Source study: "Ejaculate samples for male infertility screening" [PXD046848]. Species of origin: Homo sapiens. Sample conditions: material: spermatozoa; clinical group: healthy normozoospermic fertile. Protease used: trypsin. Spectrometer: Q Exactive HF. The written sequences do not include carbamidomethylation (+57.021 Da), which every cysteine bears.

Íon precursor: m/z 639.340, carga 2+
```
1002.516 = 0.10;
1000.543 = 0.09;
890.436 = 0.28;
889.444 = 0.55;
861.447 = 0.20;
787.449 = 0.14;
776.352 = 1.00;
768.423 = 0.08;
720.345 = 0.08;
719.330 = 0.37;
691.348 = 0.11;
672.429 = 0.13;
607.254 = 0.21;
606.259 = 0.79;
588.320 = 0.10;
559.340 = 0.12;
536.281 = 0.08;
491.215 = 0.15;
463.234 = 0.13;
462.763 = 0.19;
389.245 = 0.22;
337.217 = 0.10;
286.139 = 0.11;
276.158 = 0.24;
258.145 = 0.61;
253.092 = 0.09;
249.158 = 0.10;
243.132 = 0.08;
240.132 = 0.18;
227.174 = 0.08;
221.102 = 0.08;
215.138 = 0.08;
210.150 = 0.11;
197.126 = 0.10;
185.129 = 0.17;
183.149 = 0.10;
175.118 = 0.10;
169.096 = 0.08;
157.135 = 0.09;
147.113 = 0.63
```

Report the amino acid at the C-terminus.
Lysine (K)

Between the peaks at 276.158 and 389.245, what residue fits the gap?
The spacing of 113.087 matches leucine or isoleucine (L/I), whose residue mass is 113.084.

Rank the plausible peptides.
  [-17.0265]-QLEHDIGIIEK (confident)

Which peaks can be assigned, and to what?
147.113: y1, 276.158: y2, 389.245: y3, 559.340: y5, 672.429: y6, 787.449: y7, 462.763: y8++, 491.215: b4, 606.259: b5, 719.330: b6, 776.352: b7, 889.444: b8, 1002.516: b9, 258.145: y2-H2O, 197.126: a2, 861.447: a8, 215.138: internal-LE-CO, 227.174: internal-II, 243.132: internal-LE, 253.092: internal-HD, 286.139: internal-DIG

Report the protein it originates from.
Enkurin (ENKUR, Q8TC29), residues 236 to 246.